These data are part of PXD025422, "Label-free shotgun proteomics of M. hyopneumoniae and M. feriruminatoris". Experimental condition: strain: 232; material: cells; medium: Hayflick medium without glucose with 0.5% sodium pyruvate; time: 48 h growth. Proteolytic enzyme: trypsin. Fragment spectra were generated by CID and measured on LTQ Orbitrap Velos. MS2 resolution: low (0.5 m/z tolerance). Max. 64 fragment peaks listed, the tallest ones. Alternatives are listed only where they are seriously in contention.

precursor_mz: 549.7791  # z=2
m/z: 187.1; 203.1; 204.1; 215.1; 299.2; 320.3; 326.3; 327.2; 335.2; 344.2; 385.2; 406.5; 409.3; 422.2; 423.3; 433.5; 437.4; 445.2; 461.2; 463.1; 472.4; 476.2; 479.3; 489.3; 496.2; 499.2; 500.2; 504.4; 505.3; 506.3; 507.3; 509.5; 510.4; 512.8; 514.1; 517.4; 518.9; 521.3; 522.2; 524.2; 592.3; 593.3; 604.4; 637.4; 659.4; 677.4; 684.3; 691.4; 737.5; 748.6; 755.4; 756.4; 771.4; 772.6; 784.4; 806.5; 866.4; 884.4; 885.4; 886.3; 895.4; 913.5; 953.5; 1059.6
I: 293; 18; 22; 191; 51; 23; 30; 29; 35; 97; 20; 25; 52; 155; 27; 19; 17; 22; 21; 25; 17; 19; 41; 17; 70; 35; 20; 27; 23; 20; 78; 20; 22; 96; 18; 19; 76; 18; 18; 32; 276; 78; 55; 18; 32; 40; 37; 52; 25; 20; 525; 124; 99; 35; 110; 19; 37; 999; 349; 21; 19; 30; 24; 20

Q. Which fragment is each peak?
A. y8 (884.4), y7 (755.4), y8 13C (885.4), a2 or y2-NH3 (187.1), y6 (592.3), b2 (215.1), y4 (422.2), y7 13C (756.4), b3 (344.2), b4 (507.3), y6 13C (593.3), a4 (479.3), b6 (677.4), y8-H2O (866.4), y3 (335.2), y9++ (499.2), b6-H2O (659.4), b3-H2O (326.3), y4 13C (423.3), y2 (204.1), b8 (895.4)

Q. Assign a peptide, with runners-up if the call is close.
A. TLEYGLSMGK (very strong)

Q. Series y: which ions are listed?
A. y2, y3, y4, y6, y7, y8 and y9.

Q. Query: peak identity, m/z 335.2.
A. At m/z 335.2 the ion is y3, which denotes the last 3 residues (MGK), charge 1+.

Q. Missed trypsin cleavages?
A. No.